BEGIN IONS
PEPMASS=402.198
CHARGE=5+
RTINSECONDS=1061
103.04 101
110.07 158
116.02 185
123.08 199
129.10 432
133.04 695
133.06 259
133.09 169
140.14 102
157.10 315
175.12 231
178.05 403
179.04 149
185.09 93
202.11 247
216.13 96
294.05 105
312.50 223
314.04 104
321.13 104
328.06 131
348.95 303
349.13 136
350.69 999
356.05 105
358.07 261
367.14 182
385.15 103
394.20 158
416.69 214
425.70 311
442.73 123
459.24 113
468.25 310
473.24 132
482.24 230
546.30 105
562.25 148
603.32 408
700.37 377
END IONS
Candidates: {"SKC[Carbamidomethyl]LHHSIC[Carbamidomethyl]PSPGNKER": "99%"}
PTMs: carbamidomethylation on C3 and carbamidomethylation on C9
Molecular formula: C82H135N29O26S2
Calculated monoisotopic mass: 2005.9574 Da
Share of listed intensity explained: 52%
Backbone bonds with an ion: 9 of 16
Source protein: A-kinase anchor protein 4 (AKAP4, Q5JQC9)
Protein's organism: Homo sapiens
Observed mass: 2005.954 Da
Peaks accounted for: 175.12 [y1]; 546.30 [y4]; 603.32 [y5]; 700.37 [y6]; 350.69 [y6++]; 394.20 [y7++]; 442.73 [y8++]; 216.13 [b2]; 425.70 [b7++]; 482.24 [b8++]; 562.25 [b9++]; 416.69 [b7-H2O++]; 473.24 [b8-H2O++]; 157.10 [int. PS-CO]; 185.09 [int. PS]; 110.07 [imm. H]; 133.04 [imm. C(cam)]

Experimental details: The sample was sourced from Homo sapiens. Experimental condition: material: ejaculated spermatozoa. Cleavage enzyme: trypsin. The technique used to fragment the peptides was HCD.